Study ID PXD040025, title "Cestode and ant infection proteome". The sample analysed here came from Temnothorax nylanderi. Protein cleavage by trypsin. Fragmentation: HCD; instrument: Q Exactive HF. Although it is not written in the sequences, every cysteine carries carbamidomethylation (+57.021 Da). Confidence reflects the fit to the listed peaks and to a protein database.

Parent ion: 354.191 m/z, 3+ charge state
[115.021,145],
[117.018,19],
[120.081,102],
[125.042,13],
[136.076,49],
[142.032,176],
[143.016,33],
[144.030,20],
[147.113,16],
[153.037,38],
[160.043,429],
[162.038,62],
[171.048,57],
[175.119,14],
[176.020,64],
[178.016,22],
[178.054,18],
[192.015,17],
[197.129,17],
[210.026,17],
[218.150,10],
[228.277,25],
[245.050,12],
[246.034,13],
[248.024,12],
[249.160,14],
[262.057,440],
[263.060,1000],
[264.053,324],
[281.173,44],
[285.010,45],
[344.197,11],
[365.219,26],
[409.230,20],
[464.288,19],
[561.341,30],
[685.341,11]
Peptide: VYLEFPHR (85%)
Mods: none
Molecular formula: C51H73N13O12
Share of listed intensity explained: 6%
Backbone bonds with an ion: 3 of 7
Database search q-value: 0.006
Neutral mass: 1059.551 Da
Residues the ladder does not order: V1-L3, E4-F5, P6-H7
Peaks accounted for:
[115.021,145] ?,
[117.018,19] ?,
[120.081,102] F immonium,
[125.042,13] ?,
[136.076,49] Y immonium,
[142.032,176] ?,
[143.016,33] ?,
[144.030,20] ?,
[147.113,16] ?,
[153.037,38] ?,
[160.043,429] ?,
[162.038,62] ?,
[171.048,57] ?,
[175.119,14] y1,
[176.020,64] ?,
[178.016,22] ?,
[178.054,18] ?,
[192.015,17] ?,
[197.129,17] ?,
[210.026,17] ?,
[218.150,10] ?,
[228.277,25] ?,
[245.050,12] ?,
[246.034,13] ?,
[248.024,12] ?,
[249.160,14] ?,
[262.057,440] ?,
[263.060,1000] ?,
[264.053,324] ?,
[281.173,44] ?,
[285.010,45] ?,
[344.197,11] ?,
[365.219,26] ?,
[409.230,20] y3,
[464.288,19] ?,
[561.341,30] ?,
[685.341,11] y5